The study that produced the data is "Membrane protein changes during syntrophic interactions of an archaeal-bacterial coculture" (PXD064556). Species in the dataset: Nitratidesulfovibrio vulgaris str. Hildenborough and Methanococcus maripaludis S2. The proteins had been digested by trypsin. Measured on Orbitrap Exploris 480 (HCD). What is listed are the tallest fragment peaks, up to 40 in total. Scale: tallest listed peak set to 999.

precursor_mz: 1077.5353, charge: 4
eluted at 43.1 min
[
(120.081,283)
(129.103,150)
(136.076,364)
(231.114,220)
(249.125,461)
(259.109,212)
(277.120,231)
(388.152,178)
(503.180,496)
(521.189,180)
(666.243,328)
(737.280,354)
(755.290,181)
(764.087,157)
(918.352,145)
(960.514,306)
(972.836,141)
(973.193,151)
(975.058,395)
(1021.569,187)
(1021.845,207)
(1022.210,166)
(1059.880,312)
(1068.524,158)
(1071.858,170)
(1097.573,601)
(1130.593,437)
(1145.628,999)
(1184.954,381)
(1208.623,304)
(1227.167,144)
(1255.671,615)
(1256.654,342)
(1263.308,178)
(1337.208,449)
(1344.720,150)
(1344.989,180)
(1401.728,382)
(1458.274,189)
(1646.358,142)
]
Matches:
1. EFEDYAYVLDFLEYGYPEDTRPLHQKKPIAQAFGEK - good, 90%
Mods: none | Theoretical neutral mass: 4306.0899 Da | Explained intensity: 79% | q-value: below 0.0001 | Protein's organism: Methanococcus maripaludis
Matched peaks: 1145.63 [y_20(2+)]; 1255.67 [y_22(2+)]; 1097.57 [y_28(3+)]; 503.18 [b_4-H2O]; 249.13 [a_2]; 1337.21 [y_23(2+)]; 1130.59 [y_29(3+)]; 975.06 [y_17(2+)]; 1401.73 [y_24(2+)]; 1184.95 [y_30(3+)]; 136.08 [immonium Y]; 737.28 [b_6-H2O]; 666.24 [b_5-H2O]; 1059.88 [y_27(3+)]; 960.51 [y_9]; 1208.62 [y_31(3+)]; 120.08 [immonium F]; 277.12 [b_2]; 259.11 [b_2-H2O]; 1458.27 [y_25(2+)]; 755.29 [b_6]; 521.19 [b_4]; 388.15 [b_3-H2O]; 764.09 [y_20(3+)]; 129.10 [y_1-H2O]; 918.35 [b_7]; 1227.17 [y_21(2+)]